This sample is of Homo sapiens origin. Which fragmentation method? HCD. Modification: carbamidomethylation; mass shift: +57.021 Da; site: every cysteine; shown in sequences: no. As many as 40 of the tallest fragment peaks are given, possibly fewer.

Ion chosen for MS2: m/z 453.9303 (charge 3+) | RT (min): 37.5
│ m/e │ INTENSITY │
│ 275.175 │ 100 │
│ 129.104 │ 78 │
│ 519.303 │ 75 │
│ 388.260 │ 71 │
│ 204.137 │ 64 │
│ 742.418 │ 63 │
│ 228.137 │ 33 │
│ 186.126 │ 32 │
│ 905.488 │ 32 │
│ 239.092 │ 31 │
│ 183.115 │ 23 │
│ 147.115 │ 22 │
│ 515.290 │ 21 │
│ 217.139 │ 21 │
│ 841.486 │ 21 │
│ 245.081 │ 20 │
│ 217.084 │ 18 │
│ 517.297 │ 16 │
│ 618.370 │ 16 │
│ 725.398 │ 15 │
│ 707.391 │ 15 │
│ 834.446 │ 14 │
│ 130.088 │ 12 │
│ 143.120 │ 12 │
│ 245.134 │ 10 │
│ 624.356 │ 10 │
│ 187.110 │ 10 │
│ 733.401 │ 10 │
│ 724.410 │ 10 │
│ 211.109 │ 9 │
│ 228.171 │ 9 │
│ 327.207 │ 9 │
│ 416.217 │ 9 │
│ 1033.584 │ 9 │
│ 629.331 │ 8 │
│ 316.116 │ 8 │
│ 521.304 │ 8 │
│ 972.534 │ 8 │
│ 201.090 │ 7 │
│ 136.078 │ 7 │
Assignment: GIKRATDVMIAGK
Posterior probability: 90%
From protein: Adenosylhomocysteinase (AHCY, P23526)
Residues: 202-214
Protein's organism: Homo sapiens
Neutral mass: 1358.769 Da
Order not fixed by the main ion series: G1-R4
Identified fragments: 129.10: y1-H2O, 130.09: y1-NH3, 143.12: a2, 147.12: y1, 186.13: y2-H2O, 187.11: y2-NH3, 204.14: y2, 217.08: internal TD, 217.14: internal MI-CO, 245.13: internal MI, 275.18: y3, 388.26: y4, 519.30: y5, 618.37: y6, 725.40: b7-NH3, 733.40: y7, 834.45: y8, 905.49: y9, 972.53: b9